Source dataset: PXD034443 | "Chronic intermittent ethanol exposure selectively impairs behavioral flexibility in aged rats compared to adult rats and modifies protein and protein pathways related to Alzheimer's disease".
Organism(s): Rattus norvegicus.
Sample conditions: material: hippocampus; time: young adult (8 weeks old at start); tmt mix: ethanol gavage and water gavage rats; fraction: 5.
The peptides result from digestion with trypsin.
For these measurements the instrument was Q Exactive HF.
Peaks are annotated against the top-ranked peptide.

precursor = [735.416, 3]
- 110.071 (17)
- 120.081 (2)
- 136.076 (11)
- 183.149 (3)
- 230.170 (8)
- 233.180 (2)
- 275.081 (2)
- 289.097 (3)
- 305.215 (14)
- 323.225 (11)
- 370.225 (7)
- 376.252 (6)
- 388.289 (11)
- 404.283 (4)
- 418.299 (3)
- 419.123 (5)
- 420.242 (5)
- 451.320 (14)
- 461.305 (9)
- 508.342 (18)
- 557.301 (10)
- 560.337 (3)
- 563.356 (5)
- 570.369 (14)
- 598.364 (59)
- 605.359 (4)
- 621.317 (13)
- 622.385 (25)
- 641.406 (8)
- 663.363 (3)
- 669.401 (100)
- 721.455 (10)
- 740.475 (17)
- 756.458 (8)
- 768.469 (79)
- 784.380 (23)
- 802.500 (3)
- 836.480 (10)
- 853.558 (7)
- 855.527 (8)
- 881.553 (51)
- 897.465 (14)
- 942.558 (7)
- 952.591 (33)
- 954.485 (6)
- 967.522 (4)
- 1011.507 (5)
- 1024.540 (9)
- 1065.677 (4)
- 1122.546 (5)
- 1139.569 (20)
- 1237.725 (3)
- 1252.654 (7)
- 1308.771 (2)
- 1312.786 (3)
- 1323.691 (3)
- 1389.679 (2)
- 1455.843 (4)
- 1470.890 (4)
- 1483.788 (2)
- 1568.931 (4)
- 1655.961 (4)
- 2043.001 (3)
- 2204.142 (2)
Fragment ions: 451.320 (y1 +K(+304.21)), 508.342 (y2 +G), 622.385 (y3 +N), 721.455 (y4 +V), 836.480 (y5 +D), 967.522 (y6 +M), 1024.540 (y7 +G), 1139.569 (y8 +N(+0.98)), 1252.654 (y9 +I), 1323.691 (y10 +A), 404.283 (b1 +(+304.21)-V), 461.305 (b2 +G), 598.364 (b3 +H), 669.401 (b4 +A), 768.469 (b5 +V), 881.553 (b6 +L), 952.591 (b7 +A), 1065.677 (b8 +I), 1237.725 (b10 +N(+0.98)G), 1483.788 (b12 +MD), 605.359 (y3-NH3), 1122.546 (y8-NH3), 570.369 (a3), 641.406 (a4), 740.475 (a5), 853.558 (a6), 419.123 (internal N(+0.98)GMD), 110.071 (H immonium), 305.215 (cleaved tag)
Leading candidate: (+304.21)-VGHAVLAIN(+0.98)GMDVNGK(+304.21) (almost certain, 99%)
Formula: C84[13C]14H164N22[15N]4O28S | Intensity explained: 73% | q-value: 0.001 | Residues whose order the peaks leave open: none